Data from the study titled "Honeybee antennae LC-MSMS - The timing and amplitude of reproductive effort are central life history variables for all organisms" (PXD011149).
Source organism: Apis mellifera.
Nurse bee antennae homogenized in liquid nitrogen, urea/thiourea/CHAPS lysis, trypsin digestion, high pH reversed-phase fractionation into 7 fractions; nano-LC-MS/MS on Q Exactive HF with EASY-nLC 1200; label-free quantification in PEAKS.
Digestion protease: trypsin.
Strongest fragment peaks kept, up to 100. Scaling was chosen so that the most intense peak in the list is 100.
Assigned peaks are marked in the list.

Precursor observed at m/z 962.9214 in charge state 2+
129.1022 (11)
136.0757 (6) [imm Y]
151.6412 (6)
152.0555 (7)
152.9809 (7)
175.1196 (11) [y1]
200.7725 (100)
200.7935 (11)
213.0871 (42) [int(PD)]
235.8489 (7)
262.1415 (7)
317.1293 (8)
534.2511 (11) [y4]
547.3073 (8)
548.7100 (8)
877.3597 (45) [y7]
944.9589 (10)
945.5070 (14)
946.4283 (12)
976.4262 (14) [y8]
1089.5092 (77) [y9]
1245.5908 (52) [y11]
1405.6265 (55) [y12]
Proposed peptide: GSPDYC[+57.0215]GVLVNNDTEER (0.90)
PTMs: carbamidomethylation on C6
Calculated mass: 1923.8269 Da
Error: +0.7 ppm
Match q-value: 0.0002
Protein match: Uncharacterized protein LOC551765 (551765, A0A7M7GTU5)